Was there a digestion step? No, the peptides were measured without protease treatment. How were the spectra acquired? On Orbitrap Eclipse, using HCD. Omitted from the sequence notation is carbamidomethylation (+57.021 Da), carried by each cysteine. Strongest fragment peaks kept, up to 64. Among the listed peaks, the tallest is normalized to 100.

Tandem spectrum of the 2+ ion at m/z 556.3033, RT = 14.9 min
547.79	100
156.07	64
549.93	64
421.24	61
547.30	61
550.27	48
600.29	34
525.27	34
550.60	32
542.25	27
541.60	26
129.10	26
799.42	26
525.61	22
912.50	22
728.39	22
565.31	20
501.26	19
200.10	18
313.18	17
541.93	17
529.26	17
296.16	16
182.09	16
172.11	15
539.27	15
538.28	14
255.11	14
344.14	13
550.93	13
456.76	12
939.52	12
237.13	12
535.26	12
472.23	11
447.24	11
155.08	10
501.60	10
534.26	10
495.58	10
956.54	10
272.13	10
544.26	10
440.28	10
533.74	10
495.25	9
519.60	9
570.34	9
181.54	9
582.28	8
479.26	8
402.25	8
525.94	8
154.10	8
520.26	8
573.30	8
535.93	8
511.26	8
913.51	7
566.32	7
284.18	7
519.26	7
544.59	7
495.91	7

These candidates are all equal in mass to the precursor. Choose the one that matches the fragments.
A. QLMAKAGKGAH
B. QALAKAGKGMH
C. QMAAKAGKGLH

Which one? B, QALAKAGKGMH. The matched b and y ions number 2 for A, 12 for B and 2 for C.

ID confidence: 0.99
Ion assignments:
156.07	y1
172.11	a2
182.09	b2-18
200.10	b2
296.16	b3-17
313.18	b3
344.14	y3
456.76	y9(2+)
472.23	y4
529.26	y5
547.30	precursor-18(2+)
547.79	precursor-17(2+)
566.32	b6-17
600.29	y6
728.39	y7
799.42	y8
912.50	y9
939.52	b10-17
956.54	b10